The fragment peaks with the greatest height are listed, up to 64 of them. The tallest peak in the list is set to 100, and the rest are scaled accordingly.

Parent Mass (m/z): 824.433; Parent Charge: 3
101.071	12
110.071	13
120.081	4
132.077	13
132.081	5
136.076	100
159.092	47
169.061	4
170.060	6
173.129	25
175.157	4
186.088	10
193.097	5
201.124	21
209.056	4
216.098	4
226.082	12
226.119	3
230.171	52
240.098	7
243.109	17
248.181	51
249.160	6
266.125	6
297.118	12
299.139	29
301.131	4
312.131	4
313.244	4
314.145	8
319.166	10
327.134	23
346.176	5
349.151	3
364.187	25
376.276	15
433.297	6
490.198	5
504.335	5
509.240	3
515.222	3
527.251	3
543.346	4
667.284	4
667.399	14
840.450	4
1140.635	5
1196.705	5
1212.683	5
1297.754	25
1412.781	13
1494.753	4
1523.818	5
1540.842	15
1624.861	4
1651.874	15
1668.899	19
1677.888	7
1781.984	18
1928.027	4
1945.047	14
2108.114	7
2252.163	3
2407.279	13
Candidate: SLYYYIQQDTK[TMT6plex]GDYQK[TMT6plex] [99%]
Chemical formula: C108[13C]8H173N23[15N]2O34 | Matched intensity: 59% | Precursor neutral mass: 2470.277 Da | Stretches of unproven order: S1-L2, K11-D13
Matched peaks:
immonium Q	101.071
immonium Y	136.076
a2	173.129
b2	201.124
intact tag	230.171
internal YY-CO	299.139
internal YY	327.134
b3-H2O	346.176
b3	364.187
y1	376.276
internal YYY	490.198
y2	504.335
b4-H2O	509.240
b4	527.251
y3	667.399
y6	1196.705
y7	1297.754
y8	1412.781
y9-NH3	1523.818
y9	1540.842
y10-NH3	1651.874
y10	1668.899
y11	1781.984
y12-NH3	1928.027
y12	1945.047
y13	2108.114

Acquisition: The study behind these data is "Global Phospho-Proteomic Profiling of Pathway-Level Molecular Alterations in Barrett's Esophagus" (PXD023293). Sampled organism(s): Homo sapiens. Conditions of this sample: material: esophageal biopsy; multiplexed: Barrett's esophagus, paired adjacent normal and non-Barrett's control biopsies. Peptides were generated by digestion with trypsin. Measured on Q Exactive HF-X. These are deconvoluted peaks, so an ion of higher charge, the precursor included, can appear at its 1+ m/z.